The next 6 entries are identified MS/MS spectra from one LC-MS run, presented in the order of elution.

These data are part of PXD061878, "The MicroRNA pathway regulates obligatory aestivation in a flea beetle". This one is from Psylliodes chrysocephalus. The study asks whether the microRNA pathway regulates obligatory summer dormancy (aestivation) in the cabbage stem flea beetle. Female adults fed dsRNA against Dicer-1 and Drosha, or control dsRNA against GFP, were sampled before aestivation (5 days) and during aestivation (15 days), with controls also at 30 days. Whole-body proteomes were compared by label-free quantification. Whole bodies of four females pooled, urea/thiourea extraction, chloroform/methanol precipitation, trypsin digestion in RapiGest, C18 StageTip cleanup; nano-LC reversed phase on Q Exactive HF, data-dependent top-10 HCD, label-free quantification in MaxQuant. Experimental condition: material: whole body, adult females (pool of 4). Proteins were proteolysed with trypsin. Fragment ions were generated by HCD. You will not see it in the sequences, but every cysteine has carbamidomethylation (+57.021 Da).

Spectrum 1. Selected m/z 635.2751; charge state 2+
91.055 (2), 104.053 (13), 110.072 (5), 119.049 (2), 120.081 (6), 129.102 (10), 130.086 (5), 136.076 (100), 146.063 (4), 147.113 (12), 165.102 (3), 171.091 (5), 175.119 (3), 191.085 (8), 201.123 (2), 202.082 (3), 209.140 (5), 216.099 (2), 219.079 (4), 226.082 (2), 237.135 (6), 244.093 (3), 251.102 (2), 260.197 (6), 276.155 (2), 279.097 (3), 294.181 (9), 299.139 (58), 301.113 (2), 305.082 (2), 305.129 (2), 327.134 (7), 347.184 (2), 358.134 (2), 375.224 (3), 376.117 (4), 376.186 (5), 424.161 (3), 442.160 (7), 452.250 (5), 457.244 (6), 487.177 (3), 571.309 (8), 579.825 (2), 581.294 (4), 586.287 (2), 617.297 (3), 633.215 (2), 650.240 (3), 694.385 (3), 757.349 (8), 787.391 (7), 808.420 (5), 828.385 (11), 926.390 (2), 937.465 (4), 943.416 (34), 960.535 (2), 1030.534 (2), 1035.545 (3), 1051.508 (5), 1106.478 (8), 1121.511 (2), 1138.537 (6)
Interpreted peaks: 147.113 is y1 +K | 294.181 is y2 +F | 457.244 is y3 +Y | 586.287 is y4 +E | 757.349 is y6 +GN | 828.385 is y7 +A | 943.416 is y8 +D | 1106.478 is y9 +Y | 327.134 is b2 +YY | 442.160 is b3 +D | 129.102 is y1-H2O | 130.086 is y1-NH3 | 926.390 is y8-NH3 | 299.139 is a2 | 216.099 is internal-NE-CO | 226.082 is internal-NE-H2O | 244.093 is internal-NE | 251.102 is internal-YD-CO | 279.097 is internal-YD | 301.113 is internal-GNE | 358.134 is internal-DAGN | 120.081 is Imm-F | 136.076 is Imm-Y
Top candidate: YYDAGNEYFK
Probability correct: 99%
Backbone bonds with an ion: 8 of 9; Protein match: Ubiquitin carboxyl-terminal hydrolase (PSYICH_LOCUS233, A0A9P0G6Y2); Protein's organism: Psylliodes chrysocephalus; Precursor neutral mass: 1268.536 Da

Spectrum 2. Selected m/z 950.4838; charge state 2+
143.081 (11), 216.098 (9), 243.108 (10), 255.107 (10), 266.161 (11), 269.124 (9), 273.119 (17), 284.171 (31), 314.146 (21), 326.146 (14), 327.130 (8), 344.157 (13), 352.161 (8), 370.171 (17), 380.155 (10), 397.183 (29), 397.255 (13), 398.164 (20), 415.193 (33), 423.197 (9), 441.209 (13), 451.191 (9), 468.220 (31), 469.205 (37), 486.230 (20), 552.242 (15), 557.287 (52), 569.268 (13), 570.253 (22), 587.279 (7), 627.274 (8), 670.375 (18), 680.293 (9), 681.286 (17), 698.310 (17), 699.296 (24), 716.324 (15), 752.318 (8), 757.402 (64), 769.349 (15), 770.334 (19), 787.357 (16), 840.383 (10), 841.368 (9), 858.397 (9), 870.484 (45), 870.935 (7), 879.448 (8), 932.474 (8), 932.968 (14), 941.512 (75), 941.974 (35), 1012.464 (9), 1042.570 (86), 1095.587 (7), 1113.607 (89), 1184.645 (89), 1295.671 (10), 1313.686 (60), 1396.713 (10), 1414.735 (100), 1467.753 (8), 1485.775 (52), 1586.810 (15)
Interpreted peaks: 284.171 is y2 +HK | 397.255 is y3 +L | 557.287 is y4 +C | 670.375 is y5 +I | 757.402 is y6 +S | 870.484 is y7 +L | 1042.570 is y9 +TA | 1113.607 is y10 +A | 1184.645 is y11 +A | 1313.686 is y12 +E | 1414.735 is y13 +T | 1485.775 is y14 +A | 1586.810 is y15 +T | 879.448 is y17^2 +GN | 143.081 is b2 +AA | 314.146 is b4 +GN | 415.193 is b5 +T | 486.230 is b6 +A | 587.279 is b7 +T | 716.324 is b8 +E | 787.357 is b9 +A | 858.397 is b10 +A | 266.161 is y2-H2O | 1095.587 is y10-H2O | 1295.671 is y12-H2O | 1396.713 is y13-H2O | 1467.753 is y14-H2O | 870.935 is y17-NH3^2 | 397.183 is b5-H2O | 398.164 is b5-NH3 | 468.220 is b6-H2O | 469.205 is b6-NH3 | 569.268 is b7-H2O | 570.253 is b7-NH3 | 698.310 is b8-H2O | 699.296 is b8-NH3 | 769.349 is b9-H2O | 770.334 is b9-NH3 | 840.383 is b10-H2O | 841.368 is b10-NH3 | 1012.464 is b12-H2O | 941.974 is parent-NH3^2 | 216.098 is internal-NT | 243.108 is internal-AGN | 255.107 is internal-GNT-H2O | 273.119 is internal-GNT | 344.157 is internal-AGNT
Top candidate: AAGNTATEAATALSICLHK
Probability correct: 99%
Backbone bonds with an ion: 14 of 18; Protein match: Uncharacterized protein (PSYICH_LOCUS9930, A0A9P0CXQ2); Protein's organism: Psylliodes chrysocephalus; Precursor neutral mass: 1898.953 Da

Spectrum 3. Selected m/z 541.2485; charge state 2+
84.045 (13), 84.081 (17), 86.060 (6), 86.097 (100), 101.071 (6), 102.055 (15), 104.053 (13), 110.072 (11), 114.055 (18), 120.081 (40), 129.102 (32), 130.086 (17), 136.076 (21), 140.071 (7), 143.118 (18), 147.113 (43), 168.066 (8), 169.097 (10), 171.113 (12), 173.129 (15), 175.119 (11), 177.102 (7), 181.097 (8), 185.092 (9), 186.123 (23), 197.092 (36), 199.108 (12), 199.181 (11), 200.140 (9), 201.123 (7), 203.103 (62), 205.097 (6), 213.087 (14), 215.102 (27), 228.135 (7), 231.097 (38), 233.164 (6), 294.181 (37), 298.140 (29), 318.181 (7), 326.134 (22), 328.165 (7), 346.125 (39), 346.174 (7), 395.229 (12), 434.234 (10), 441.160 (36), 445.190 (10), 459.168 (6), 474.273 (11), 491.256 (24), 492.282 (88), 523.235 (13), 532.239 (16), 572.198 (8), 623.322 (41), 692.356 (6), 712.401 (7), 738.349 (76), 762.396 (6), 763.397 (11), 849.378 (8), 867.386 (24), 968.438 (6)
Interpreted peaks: 147.113 is y1 +K | 294.181 is y2 +F | 395.229 is y3 +T | 492.282 is y4 +P | 623.322 is y5 +M | 738.349 is y6 +D | 867.386 is y7 +E | 968.438 is y8 +T | 114.055 is b1 +(ac)-A | 215.102 is b2 +T | 459.168 is b4 +ED | 129.102 is y1-H2O | 130.086 is y1-NH3 | 474.273 is y4-H2O | 849.378 is y7-H2O | 197.092 is b2-H2O | 326.134 is b3-H2O | 441.160 is b4-H2O | 572.198 is b5-H2O | 86.060 is a1 | 532.239 is parent-H2O^2 | 171.113 is internal-PT-CO | 181.097 is internal-PT-H2O | 199.108 is internal-PT | 203.103 is internal-TE-CO | 213.087 is internal-TE-H2O | 231.097 is internal-TE | 328.165 is internal-PTF-H2O | 346.125 is internal-TED | 346.174 is internal-PTF | 84.045 is Imm-E-H2O | 84.081 is Imm-K-NH3 | 102.055 is Imm-E | 104.053 is Imm-M | 120.081 is Imm-F
Top candidate: (ac)-ATEDMPTFK
Probability correct: 99%
Backbone bonds with an ion: 8 of 8; Protein match: GTP-binding nuclear protein (PSYICH_LOCUS1538, A0A9P0G8L5); Protein's organism: Psylliodes chrysocephalus; Precursor neutral mass: 1080.482 Da

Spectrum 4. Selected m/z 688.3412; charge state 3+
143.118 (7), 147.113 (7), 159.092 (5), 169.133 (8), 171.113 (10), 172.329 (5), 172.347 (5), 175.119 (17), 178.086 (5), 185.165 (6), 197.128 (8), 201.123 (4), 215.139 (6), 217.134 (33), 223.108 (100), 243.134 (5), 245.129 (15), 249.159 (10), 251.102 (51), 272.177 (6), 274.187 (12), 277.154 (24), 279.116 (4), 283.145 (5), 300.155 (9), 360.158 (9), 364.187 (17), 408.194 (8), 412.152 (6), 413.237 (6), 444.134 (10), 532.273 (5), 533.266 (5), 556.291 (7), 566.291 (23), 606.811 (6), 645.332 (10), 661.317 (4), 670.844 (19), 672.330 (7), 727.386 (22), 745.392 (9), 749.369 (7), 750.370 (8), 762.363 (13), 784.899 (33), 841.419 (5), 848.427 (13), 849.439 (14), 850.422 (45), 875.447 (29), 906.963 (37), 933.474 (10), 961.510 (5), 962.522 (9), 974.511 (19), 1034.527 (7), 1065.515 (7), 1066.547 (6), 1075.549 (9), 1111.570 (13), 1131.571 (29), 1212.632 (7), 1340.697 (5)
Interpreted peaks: 175.119 is y1 +R | 274.187 is y2 +V | 532.273 is y4 +EE | 661.317 is y5 +E | 762.363 is y6 +T | 875.447 is y7 +L | 974.511 is y8 +V | 1111.570 is y9 +H | 556.291 is y9^2 | 1212.632 is y10 +T | 606.811 is y10^2 | 670.844 is y12^2 +GA | 727.386 is y13^2 +L | 784.899 is y14^2 +D | 850.422 is y15^2 +M | 906.963 is y16^2 +L | 251.102 is b2 +SY | 364.187 is b3 +L | 841.419 is y15-H2O^2 | 223.108 is a2 | 143.118 is internal-LG-CO | 171.113 is internal-LG | 197.128 is internal-LT-H2O | 215.139 is internal-LT | 249.159 is internal-YL-CO | 277.154 is internal-YL | 360.158 is internal-LMD | 408.194 is internal-YLM
Top candidate: SYLMDLGATHVLTEEEVR
Probability correct: 99%
Backbone bonds with an ion: 14 of 17; Protein match: Enoyl-[acyl-carrier-protein] reductase, mitochondrial (PSYICH_LOCUS9753, A0A9P0CZT5); Protein's organism: Psylliodes chrysocephalus; Precursor neutral mass: 2062.002 Da

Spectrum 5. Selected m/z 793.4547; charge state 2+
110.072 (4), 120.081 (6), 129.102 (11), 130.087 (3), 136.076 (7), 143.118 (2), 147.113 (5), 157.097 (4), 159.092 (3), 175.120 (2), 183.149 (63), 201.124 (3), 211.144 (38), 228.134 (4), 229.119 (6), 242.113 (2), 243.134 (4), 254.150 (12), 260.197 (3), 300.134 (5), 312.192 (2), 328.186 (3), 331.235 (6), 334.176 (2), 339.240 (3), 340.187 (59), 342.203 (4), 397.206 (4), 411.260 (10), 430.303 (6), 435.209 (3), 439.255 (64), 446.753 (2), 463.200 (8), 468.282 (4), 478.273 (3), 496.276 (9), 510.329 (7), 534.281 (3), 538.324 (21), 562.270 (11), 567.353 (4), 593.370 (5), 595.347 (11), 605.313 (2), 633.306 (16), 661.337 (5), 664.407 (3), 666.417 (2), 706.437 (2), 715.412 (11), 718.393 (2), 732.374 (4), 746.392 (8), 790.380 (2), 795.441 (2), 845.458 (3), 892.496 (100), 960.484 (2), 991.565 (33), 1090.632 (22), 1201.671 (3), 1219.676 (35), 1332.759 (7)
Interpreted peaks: 147.113 is y1 +K | 260.197 is y2 +I | 331.235 is y3 +A | 430.303 is y4 +V | 593.370 is y5 +Y | 664.407 is y6 +A | 795.441 is y7 +M | 892.496 is y8 +P | 446.753 is y8^2 | 991.565 is y9 +V | 1090.632 is y10 +V | 1219.676 is y11 +E | 1332.759 is y12 +I | 715.412 is y13^2 +P | 157.097 is b2 +GV | 254.150 is b3 +P | 496.276 is b5 +IE | 595.347 is b6 +V | 130.087 is y1-NH3 | 1201.671 is y11-H2O | 129.102 is a2 | 468.282 is a5 | 567.353 is a6 | 183.149 is internal-PI-CO | 201.124 is internal-EV-CO | 211.144 is internal-PI | 229.119 is internal-EV | 243.134 is internal-IE | 328.186 is internal-EVV | 334.176 is internal-AYV | 340.187 is internal-PIE | 342.203 is internal-IEV | 439.255 is internal-VPIE | 463.200 is internal-PMAY | 538.324 is internal-PIEVV | 562.270 is internal-PMAYV | 633.306 is internal-PMAYVA | 136.076 is Imm-Y
Top candidate: GVPIEVVPMAYVAIK
Probability correct: 99%
Backbone bonds with an ion: 13 of 14; Protein match: ribose-5-phosphate isomerase (PSYICH_LOCUS6646, A0A9P0CUW0); Protein's organism: Psylliodes chrysocephalus; Precursor neutral mass: 1584.895 Da

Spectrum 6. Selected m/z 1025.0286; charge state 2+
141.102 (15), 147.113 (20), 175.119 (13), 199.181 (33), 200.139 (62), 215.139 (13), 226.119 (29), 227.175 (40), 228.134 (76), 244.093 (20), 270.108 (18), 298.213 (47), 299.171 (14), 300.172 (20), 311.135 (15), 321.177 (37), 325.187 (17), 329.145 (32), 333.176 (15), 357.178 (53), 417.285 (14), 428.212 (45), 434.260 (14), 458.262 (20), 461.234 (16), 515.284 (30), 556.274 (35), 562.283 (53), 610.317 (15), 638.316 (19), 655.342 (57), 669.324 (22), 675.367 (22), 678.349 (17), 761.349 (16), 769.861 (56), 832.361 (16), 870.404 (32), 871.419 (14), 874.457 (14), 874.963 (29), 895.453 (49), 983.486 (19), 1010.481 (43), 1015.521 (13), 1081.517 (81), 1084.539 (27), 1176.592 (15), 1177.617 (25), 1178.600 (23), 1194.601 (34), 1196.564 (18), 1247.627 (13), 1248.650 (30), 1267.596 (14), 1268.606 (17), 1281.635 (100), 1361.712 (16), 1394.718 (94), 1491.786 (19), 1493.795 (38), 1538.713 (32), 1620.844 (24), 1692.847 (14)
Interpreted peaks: 147.113 is y1 +K | 333.176 is y3 +GE | 461.234 is y4 +Q | 562.283 is y5 +T | 675.367 is y6 +I | 895.453 is y8 +GY | 1010.481 is y9 +D | 1081.517 is y10 +A | 1194.601 is y11 +I | 1281.635 is y12 +S | 1394.718 is y13 +I | 1493.795 is y14 +V | 228.134 is b2 +NI | 357.178 is b3 +E | 428.212 is b4 +A | 556.274 is b5 +Q | 655.342 is b6 +V | 1176.592 is y11-H2O | 638.316 is b6-NH3 | 200.139 is a2 | 215.139 is internal-IT | 244.093 is internal-ADG | 299.171 is internal-AQV | 311.135 is internal-EAQ-H2O | 329.145 is internal-EAQ
Top candidate: NIEAQVISIADGYITQGEK
Probability correct: 99%
Backbone bonds with an ion: 15 of 18; Protein match: Ribosome-recycling factor, mitochondrial (PSYICH_LOCUS2944, A0A9P0G7U2); Protein's organism: Psylliodes chrysocephalus; Precursor neutral mass: 2048.043 Da